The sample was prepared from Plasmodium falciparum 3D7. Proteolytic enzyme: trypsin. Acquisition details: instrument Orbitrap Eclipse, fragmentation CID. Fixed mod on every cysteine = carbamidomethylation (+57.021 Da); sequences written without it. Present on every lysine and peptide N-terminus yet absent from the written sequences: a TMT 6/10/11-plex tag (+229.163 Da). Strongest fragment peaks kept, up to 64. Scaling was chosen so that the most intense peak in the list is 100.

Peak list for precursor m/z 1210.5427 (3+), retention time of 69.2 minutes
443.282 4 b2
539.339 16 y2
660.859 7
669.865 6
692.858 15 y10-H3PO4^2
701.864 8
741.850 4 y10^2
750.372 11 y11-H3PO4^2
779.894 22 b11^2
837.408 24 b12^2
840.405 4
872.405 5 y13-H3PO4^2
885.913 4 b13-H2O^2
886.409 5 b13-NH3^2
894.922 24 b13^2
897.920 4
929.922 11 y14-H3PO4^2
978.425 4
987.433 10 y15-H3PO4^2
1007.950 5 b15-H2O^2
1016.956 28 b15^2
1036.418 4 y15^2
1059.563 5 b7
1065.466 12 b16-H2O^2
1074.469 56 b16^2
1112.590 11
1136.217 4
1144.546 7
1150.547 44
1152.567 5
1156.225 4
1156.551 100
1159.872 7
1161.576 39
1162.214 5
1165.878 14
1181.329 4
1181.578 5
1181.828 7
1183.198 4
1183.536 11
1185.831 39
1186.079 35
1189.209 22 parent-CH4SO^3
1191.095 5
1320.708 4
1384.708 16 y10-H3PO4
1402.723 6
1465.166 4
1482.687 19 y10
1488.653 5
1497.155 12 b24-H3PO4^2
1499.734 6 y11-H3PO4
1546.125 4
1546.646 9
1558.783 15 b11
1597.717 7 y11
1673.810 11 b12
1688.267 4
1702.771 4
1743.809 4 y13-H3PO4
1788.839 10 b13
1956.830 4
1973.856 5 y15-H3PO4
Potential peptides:
#1 NVPLYNERNNDDDEDDGISS[+79.9663]TM[+15.9949]RDYK, probability 40%
#2 NVPLYNERNNDDDEDDGIS[+79.9663]STM[+15.9949]RDYK, probability 30%
#3 NVPLYNERNNDDDEDDGISST[+79.9663]M[+15.9949]RDYK, probability 15%
The doubt is over which residue is modified.
Protein match: U1 small nuclear ribonucleoprotein 70 kDa homolog, putative (PF3D7_1367100, Q8ID37)
Measured neutral mass: 3628.606 Da